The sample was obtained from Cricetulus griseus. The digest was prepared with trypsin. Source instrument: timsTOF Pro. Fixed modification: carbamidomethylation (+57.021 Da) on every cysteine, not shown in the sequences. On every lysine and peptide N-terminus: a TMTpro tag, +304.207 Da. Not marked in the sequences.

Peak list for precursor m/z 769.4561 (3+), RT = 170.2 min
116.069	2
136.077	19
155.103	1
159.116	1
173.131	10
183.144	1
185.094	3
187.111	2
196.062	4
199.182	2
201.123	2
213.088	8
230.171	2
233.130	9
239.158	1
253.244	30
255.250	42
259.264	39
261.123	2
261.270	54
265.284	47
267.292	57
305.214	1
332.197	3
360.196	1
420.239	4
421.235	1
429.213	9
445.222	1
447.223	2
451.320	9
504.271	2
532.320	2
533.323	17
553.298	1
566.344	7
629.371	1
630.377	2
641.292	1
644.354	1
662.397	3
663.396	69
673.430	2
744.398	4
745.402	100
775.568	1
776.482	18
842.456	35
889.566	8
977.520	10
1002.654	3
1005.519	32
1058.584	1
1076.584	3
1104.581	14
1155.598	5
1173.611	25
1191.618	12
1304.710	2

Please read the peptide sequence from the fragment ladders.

The neutral mass of the precursor (m/z 769.4561, 3+) is 2305.346 Da.

The y-ion series, read from the C-terminus, with a start of 19.018 (water plus a proton):
y1 451.320: +432.302 = K(+304.21)
y2 566.344: +115.024 = D
y3 663.396: +97.052 = P
y4 776.482: +113.086 = L/I
y5 889.566: +113.084 = L/I
y6 1002.654: +113.088 = L/I
Subtracting the last y ion from MH+: 1303.70 = a gap of unknown composition

The b series goes from the N-terminus, and its starting value is a proton (1.007):
b1 420.239: +419.232 = D with the terminal +304.21
b2 533.323: +113.084 = L/I
b3 630.377: +97.054 = P
b4 745.402: +115.025 = D
b5 842.456: +97.054 = P
b6 1005.519: +163.063 = Y
b7 1104.581: +99.062 = V
b8 1191.618: +87.037 = S
b9 1304.710: +113.092 = L/I

The peptide that matches is DLPDPYVSLLLLPDK, with a calculated mass of 2305.343 Da. Caveat: nothing in these steps tells L from I.

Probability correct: 0.99
Assignments:
136.077 imm. Y
201.123 internal-SL
213.088 internal-PD
233.130 internal-PY-CO
261.123 internal-PY
305.214 cleaved tag
332.197 y3^2+
420.239 b1
447.223 internal-PYVS
451.320 y1
533.323 b2
566.344 y2
630.377 b3
663.396 y3
745.402 b4
776.482 y4
842.456 b5
889.566 y5
977.520 a6
1002.654 y6
1005.519 b6
1104.581 b7
1173.611 b8-H2O
1191.618 b8
1304.710 b9